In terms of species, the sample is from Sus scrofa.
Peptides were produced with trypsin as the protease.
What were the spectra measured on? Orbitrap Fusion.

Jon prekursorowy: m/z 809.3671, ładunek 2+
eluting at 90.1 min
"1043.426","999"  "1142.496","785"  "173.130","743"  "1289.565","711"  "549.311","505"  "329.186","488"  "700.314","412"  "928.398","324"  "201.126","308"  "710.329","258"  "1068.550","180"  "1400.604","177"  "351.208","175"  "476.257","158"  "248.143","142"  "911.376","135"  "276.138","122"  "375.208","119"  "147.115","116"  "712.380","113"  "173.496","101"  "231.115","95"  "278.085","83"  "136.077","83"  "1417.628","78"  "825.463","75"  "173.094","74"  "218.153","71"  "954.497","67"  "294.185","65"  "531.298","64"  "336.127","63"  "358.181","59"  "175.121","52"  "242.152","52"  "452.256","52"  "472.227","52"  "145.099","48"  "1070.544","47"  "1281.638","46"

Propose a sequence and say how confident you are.
  SIQFVDW[Dioxidation]C[Carboxymethyl]PTGFK | fairly confident, 90%

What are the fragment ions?
- y8, 1043.43
- y9, 1142.50
- a2, 173.13
- y10, 1289.57
- y5, 549.31
- b3, 329.19
- y11-H2O++, 700.31
- y7, 928.40
- b2, 201.13
- y6, 710.33
- y11-NH3, 1400.60
- y3, 351.21
- b4, 476.26
- int(QF-CO), 248.14
- y7-NH3, 911.38
- int(QF), 276.14
- int(QFV), 375.21
- y1, 147.12
- y11, 1417.63
- y2, 294.19
- y5-H2O, 531.30
- int(IQ), 242.15
- y4, 452.26